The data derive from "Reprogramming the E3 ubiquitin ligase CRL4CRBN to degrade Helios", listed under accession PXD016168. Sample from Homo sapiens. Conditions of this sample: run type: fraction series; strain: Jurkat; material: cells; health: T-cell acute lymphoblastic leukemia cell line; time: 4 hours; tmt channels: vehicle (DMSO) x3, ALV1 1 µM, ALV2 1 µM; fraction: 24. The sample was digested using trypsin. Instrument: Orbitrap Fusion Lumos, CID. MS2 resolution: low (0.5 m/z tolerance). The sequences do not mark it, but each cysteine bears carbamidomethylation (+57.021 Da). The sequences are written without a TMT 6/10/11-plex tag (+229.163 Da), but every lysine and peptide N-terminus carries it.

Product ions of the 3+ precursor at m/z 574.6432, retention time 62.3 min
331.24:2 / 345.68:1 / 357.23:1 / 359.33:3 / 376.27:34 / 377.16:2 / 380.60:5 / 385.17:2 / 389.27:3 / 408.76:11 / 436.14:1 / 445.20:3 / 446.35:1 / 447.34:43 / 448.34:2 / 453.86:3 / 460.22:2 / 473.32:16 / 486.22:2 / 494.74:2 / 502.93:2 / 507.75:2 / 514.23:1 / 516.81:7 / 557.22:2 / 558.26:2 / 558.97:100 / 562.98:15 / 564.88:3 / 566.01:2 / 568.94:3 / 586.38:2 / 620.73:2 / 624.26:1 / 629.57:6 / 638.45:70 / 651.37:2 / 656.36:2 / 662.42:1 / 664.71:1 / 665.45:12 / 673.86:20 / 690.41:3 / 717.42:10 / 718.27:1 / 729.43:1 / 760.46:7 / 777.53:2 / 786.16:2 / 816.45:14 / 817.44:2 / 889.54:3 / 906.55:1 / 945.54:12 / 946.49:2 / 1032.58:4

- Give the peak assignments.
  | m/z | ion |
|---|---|
| 376.27 | y1 |
| 447.34 | y2 |
| 690.41 | y4 |
| 389.27 | y5²⁺ |
| 453.86 | y6²⁺ |
| 586.38 | b3 |
| 717.42 | b4 |
| 816.45 | b5 |
| 408.76 | b5²⁺ |
| 945.54 | b6 |
| 473.32 | b6²⁺ |
| 1032.58 | b7 |
| 516.81 | b7²⁺ |
| 638.45 | b9²⁺ |
| 673.86 | b10²⁺ |
| 760.46 | y5-NH3 |
| 889.54 | y6-NH3 |
| 564.88 | b8-H2O²⁺ |
| 377.16 | y1 iso1 |
| 448.34 | y2 iso1 |
| 718.27 | b4 iso1 |
| 817.44 | b5 iso1 |
| 946.49 | b6 iso1 |

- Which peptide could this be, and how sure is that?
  {"VQEMVESNEAK": 0.99}

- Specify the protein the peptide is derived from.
  GTPase-activating protein and VPS9 domain-containing protein 1 (GAPVD1, Q14C86), residues 247 to 257.

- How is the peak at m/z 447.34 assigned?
  Ion y2 is the peak at m/z 447.34: the last 2 residues (AK), charge 1+.

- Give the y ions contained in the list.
  y1, y2, y4, y5 and y6.

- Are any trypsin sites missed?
  No.